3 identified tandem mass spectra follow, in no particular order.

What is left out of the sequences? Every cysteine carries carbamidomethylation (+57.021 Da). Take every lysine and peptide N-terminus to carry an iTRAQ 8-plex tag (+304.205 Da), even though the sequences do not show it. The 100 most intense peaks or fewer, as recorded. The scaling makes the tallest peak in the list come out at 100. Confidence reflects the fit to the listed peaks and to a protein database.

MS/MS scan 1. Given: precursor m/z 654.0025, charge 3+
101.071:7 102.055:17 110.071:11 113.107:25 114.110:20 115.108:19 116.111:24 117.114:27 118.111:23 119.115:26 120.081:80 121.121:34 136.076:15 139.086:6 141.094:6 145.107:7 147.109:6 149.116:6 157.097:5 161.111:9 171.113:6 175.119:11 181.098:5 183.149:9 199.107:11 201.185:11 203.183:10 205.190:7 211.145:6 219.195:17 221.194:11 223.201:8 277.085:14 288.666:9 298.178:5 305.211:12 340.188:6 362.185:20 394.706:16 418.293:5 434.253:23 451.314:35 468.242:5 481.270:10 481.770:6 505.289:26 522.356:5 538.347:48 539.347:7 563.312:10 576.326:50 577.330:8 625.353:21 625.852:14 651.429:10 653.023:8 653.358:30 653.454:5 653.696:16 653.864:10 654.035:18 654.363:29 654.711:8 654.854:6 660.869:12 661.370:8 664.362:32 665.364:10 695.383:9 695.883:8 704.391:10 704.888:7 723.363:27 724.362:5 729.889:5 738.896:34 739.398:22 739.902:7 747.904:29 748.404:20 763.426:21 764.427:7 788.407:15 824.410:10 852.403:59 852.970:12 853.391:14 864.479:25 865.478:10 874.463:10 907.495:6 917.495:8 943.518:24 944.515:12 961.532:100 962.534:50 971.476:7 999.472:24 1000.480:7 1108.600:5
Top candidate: EAAM(ox)EFPTVTSTISR (99%)
Calculated mass: 1958.9926 Da
Protein: Transmembrane 9 superfamily member (PHATR_25752, B5Y536)
What each peak is: 102.055: imm. E, 113.107: reporter, 114.110: reporter, 115.108: reporter, 116.111: reporter, 117.114: reporter, 118.111: reporter, 119.115: reporter, 121.121: reporter, 175.119: y(1), 305.211: cleaved tag, 434.253: b(1), 481.270: y(9)(2+), 481.770: y(9)(2+) M+1, 505.289: b(2), 563.312: y(5), 576.326: b(3), 577.330: b(3) M+1, 664.362: y(6), 665.364: y(6) M+1, 723.363: b(4), 724.362: b(4) M+1, 763.426: y(7), 764.427: y(7) M+1, 788.407: b(5)-64, 824.410: a(5), 852.403: b(5), 864.479: y(8), 865.478: y(8) M+1, 943.518: y(9)-18, 944.515: y(9)-18 M+1, 961.532: y(9), 962.534: y(9) M+1, 971.476: a(6), 999.472: b(6), 1000.480: b(6) M+1, 1108.600: y(10)

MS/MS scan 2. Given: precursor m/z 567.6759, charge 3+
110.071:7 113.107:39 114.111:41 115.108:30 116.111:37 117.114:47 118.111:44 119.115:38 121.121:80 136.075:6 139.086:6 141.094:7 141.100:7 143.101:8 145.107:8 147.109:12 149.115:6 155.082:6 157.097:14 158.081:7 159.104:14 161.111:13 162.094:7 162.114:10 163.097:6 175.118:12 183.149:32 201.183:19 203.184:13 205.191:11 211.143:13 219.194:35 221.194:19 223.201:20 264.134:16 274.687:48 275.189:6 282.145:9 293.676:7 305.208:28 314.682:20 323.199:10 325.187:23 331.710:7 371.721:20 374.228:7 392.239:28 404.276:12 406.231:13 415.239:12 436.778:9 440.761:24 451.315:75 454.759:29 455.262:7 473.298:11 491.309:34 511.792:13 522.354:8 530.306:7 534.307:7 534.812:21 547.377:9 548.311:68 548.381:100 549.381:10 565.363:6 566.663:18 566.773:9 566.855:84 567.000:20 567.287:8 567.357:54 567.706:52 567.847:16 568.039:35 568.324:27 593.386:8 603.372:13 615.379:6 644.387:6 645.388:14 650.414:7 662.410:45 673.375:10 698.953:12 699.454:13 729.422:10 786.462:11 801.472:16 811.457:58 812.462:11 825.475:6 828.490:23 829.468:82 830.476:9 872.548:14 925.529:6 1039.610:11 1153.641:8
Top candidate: SVGPPSPINPK (99%)
Calculated mass: 1700.0082 Da
Protein: carbonic anhydrase (PHATRDRAFT_42574, B7FNT2)
What each peak is: 113.107: reporter, 114.111: reporter, 115.108: reporter, 116.111: reporter, 117.114: reporter, 118.111: reporter, 119.115: reporter, 121.121: reporter, 264.134: int(PPS-18), 274.687: y(2)(2+), 275.189: y(2)(2+) M+1, 282.145: int(PPS), 323.199: y(3)-17(2+), 325.187: int(PIN), 331.710: y(3)(2+), 392.239: b(1), 436.778: y(5)(2+), 451.315: y(1), 473.298: b(2)-18, 491.309: b(2), 645.388: b(4), 662.410: y(3), 801.472: a(6), 811.457: b(6)-18, 812.462: b(6)-18 M+1, 829.468: b(6), 830.476: b(6) M+1, 872.548: y(5), 1039.610: b(8), 1153.641: b(9)

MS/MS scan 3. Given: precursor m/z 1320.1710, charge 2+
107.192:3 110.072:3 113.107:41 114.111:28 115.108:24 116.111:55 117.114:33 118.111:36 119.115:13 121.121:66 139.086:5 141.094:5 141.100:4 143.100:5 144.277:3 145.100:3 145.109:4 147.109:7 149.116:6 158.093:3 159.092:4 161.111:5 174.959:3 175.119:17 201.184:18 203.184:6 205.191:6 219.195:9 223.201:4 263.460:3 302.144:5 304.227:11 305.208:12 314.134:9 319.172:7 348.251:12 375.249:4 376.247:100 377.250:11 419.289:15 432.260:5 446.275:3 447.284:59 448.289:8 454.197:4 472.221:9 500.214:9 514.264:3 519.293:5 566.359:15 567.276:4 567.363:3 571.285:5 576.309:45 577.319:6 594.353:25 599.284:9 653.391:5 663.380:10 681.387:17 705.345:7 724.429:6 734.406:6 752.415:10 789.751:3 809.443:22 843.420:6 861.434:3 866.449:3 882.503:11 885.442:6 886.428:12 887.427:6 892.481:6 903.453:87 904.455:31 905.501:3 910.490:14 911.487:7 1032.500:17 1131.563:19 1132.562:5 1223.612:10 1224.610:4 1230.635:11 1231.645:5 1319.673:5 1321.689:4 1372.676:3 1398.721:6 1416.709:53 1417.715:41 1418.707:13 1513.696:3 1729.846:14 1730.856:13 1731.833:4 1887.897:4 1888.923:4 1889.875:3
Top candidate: AAFSAGTPTDWVVEPTEGSLSGR (99%)
Calculated mass: 2638.3182 Da
Protein: Uncharacterized protein (PTTT1_LOCUS26361, A0A8J9X458)
What each peak is: 113.107: reporter, 114.111: reporter, 115.108: reporter, 116.111: reporter, 117.114: reporter, 118.111: reporter, 119.115: reporter, 121.121: reporter, 158.093: y(1)-17, 159.092: imm. W, 175.119: y(1), 302.144: y(3)-17, 314.134: int(PTD), 319.172: y(3), 348.251: a(1), 376.247: b(1), 377.250: b(1) M+1, 419.289: a(2), 432.260: y(4), 447.284: b(2), 448.289: b(2) M+1, 500.214: int(PTDW), 514.264: int(WVVE), 519.293: y(5), 566.359: a(3), 567.363: a(3) M+1, 576.309: y(6), 594.353: b(3), 599.284: int(PTDWV), 653.391: a(4), 663.380: b(4)-18, 681.387: b(4), 705.345: y(7), 724.429: a(5), 734.406: b(5)-18, 752.415: b(5), 809.443: b(6), 882.503: a(7), 885.442: y(9)-18, 886.428: y(9)-17, 887.427: y(9)-17 M+1, 892.481: b(7)-18, 903.453: y(9), 904.455: y(9) M+1, 910.490: b(7), 911.487: b(7) M+1, 1032.500: y(10), 1131.563: y(11), 1132.562: y(11) M+1, 1223.612: b(10), 1224.610: b(10) M+1, 1230.635: y(12), 1231.645: y(12) M+1, 1398.721: y(13)-18, 1416.709: y(13), 1417.715: y(13) M+1, 1418.707: y(13) M+2, 1513.696: y(14)-18, 1729.846: y(16), 1730.856: y(16) M+1, 1887.897: y(18)

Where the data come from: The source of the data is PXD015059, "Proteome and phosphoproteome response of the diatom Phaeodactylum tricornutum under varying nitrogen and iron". This one is from Phaeodactylum tricornutum. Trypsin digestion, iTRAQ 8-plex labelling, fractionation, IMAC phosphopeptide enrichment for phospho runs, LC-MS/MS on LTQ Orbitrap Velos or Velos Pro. The proteins had been digested by trypsin. These spectra were measured on LTQ Orbitrap Velos.